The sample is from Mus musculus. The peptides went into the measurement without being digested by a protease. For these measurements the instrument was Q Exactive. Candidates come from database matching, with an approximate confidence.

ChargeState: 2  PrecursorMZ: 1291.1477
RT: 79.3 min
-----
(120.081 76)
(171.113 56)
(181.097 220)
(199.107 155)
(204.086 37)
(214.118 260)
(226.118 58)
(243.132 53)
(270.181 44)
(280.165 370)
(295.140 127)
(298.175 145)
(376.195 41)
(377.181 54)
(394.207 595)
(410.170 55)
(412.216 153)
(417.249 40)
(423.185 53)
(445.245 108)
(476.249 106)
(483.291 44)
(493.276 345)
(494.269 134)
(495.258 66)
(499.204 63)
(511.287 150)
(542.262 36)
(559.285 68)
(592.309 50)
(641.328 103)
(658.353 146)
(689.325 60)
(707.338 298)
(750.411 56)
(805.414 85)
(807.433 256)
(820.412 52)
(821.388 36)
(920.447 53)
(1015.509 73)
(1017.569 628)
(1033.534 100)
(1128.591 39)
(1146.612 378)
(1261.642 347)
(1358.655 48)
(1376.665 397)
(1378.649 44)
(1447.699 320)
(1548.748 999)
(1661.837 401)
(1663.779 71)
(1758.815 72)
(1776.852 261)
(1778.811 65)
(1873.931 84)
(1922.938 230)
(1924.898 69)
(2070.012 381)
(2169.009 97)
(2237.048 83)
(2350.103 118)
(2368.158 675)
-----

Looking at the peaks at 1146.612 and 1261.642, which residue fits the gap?
The observed gap, 115.030, agrees with the residue mass of aspartate (D), 115.027.

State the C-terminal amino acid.
Leucine or isoleucine (L/I)

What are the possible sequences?
VNPTVFFDITADDEPLGRVSFEL
Probability: 99%
Runners-up: -

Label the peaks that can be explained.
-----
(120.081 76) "imm(F)"
(171.113 56) "int. LG"
(181.097 220) "int. PT-H2O"
(199.107 155) "int. PT"
(204.086 37) "none"
(214.118 260) "b2"
(226.118 58) "none"
(243.132 53) "y2-H2O"
(270.181 44) "none"
(280.165 370) "int. PTV-H2O"
(295.140 127) "none"
(298.175 145) "int. PTV"
(376.195 41) "none"
(377.181 54) "none"
(394.207 595) "b4-H2O"
(410.170 55) "int. FFD"
(412.216 153) "b4"
(417.249 40) "none"
(423.185 53) "none"
(445.245 108) "int. PTVF"
(476.249 106) "none"
(483.291 44) "a5"
(493.276 345) "b5-H2O"
(494.269 134) "none"
(495.258 66) "int. TVFF"
(499.204 63) "none"
(511.287 150) "b5"
(542.262 36) "none"
(559.285 68) "none"
(592.309 50) "int. PTVFF"
(641.328 103) "b6-NH3"
(658.353 146) "b6"
(689.325 60) "none"
(707.338 298) "int. PTVFFD"
(750.411 56) "y6"
(805.414 85) "b7"
(807.433 256) "y7"
(820.412 52) "none"
(821.388 36) "none"
(920.447 53) "b8"
(1015.509 73) "none"
(1017.569 628) "y9"
(1033.534 100) "b9"
(1128.591 39) "y10-H2O"
(1146.612 378) "y10"
(1261.642 347) "y11"
(1358.655 48) "y12-H2O"
(1376.665 397) "y12"
(1378.649 44) "none"
(1447.699 320) "y13"
(1548.748 999) "y14"
(1661.837 401) "y15"
(1663.779 71) "none"
(1758.815 72) "none"
(1776.852 261) "y16"
(1778.811 65) "none"
(1873.931 84) "none"
(1922.938 230) "none"
(1924.898 69) "none"
(2070.012 381) "b19-NH3"
(2169.009 97) "none"
(2237.048 83) "none"
(2350.103 118) "none"
(2368.158 675) "y21"
-----

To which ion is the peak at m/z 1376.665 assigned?
Ion y12 is the peak at m/z 1376.665: the last 12 residues (DDEPLGRVSFEL), charge 1+.

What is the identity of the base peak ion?
The peak at m/z 1548.748 is the ion y14, which here means the last 14 residues (TADDEPLGRVSFEL), charge 1+.